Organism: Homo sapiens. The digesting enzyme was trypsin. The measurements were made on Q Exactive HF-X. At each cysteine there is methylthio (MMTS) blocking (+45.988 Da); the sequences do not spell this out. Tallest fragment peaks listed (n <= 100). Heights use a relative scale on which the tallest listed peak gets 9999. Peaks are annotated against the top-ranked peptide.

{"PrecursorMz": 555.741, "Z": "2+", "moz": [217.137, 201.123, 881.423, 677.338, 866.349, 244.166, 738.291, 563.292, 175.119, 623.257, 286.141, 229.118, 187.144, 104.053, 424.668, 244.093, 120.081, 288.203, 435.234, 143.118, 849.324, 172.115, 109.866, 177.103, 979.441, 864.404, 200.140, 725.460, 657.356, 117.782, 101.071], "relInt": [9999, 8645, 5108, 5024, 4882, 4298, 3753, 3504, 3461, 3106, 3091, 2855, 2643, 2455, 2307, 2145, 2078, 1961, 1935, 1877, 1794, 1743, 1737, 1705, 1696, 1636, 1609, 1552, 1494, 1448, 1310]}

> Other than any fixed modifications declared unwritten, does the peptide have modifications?
No, none.

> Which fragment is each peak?
immonium Q at 101.071; immonium M at 104.053; y1 at 175.119; a2 at 217.137; y2 at 288.203; y6 at 738.291; y7-NH3 at 849.324; y7 at 866.349; y8 at 979.441

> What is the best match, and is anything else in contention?
MLQDGCELR - very strong